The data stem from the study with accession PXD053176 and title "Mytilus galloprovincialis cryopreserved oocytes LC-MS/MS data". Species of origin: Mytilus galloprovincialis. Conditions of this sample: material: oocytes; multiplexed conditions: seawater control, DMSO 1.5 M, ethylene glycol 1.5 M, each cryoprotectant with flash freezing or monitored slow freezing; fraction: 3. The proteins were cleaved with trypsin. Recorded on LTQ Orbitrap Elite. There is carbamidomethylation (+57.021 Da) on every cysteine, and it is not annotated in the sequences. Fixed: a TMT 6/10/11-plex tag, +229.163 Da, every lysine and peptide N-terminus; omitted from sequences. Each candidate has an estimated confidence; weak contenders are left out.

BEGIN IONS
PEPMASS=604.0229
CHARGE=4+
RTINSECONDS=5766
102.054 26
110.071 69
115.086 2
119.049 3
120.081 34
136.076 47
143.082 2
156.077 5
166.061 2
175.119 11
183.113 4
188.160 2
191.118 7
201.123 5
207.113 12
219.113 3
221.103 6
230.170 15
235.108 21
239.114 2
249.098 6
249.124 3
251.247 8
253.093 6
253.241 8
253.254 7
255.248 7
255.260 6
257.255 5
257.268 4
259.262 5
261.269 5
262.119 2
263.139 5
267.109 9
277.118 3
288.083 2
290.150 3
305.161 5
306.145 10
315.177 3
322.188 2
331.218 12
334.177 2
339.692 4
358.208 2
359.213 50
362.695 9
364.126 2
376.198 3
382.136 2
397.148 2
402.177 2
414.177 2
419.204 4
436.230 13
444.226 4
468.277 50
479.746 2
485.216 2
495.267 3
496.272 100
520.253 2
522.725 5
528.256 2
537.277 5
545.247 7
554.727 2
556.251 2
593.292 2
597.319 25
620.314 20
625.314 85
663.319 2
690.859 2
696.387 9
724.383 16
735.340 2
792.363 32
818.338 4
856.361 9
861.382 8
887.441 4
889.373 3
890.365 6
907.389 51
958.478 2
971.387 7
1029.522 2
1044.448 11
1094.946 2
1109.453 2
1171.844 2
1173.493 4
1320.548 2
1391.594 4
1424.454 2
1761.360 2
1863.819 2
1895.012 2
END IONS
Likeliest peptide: Q[+0.9840]HEVYAAFEHN[+0.9840]GDM[+15.9949]TNFR
Confidence in the match: 99%
Mods: deamidation on Q1, deamidation on N11 and oxidation on M14
Chemical formula: C102[13C]4H150N27[15N]O35S
Theoretical neutral mass: 2412.0644 Da
Precursor mass error: -0.8 ppm
Matched intensity: 85%
Taxon: Mytilus galloprovincialis
Assigned peaks: 175.119 (y1); 322.188 (y2); 436.230 (y3); 537.277 (y4); 856.361 (y7); 971.387 (y8); 554.727 (y9(2+)); 359.213 (b1); 496.272 (b2); 625.314 (b3); 724.383 (b4); 362.695 (b4(2+)); 887.441 (b5); 444.226 (b5(2+)); 958.478 (b6); 479.746 (b6(2+)); 1029.522 (b7); 305.161 (y2-NH3); 419.204 (y3-NH3); 520.253 (y4-NH3); 620.314 (y5-CH4SO); 735.340 (y6-CH4SO); 792.363 (y7-CH4SO); 907.389 (y8-CH4SO); 1044.448 (y9-CH4SO); 522.725 (y9-CH4SO(2+)); 1173.493 (y10-CH4SO); 1391.594 (y12-CH4SO); 331.218 (a1); 468.277 (a2); 597.319 (a3); 696.387 (a4); 115.086 (internal AA-CO); 143.082 (internal AA); 191.118 (internal AF-CO); 207.113 (internal YA-CO); 219.113 (internal AF); 235.108 (internal YA); 239.114 (internal HE-CO); 249.098 (internal HE-H2O); 249.124 (internal FE-CO); 253.093 (internal HN[+0.9840]); 262.119 (internal NF); 263.139 (internal VY); 267.109 (internal HE); 277.118 (internal FE); 288.083 (internal N[+0.9840]GD); 290.150 (internal AAF); 306.145 (internal YAA); 334.177 (internal VYA); 364.126 (internal EHN[+0.9840]-H2O); 382.136 (internal EHN[+0.9840]); 414.177 (internal FEH); 485.216 (internal AFEH); 102.054 (imm(E)); 110.071 (imm(H)); 120.081 (imm(F)); 136.076 (imm(Y)); 230.170 (cleaved tag)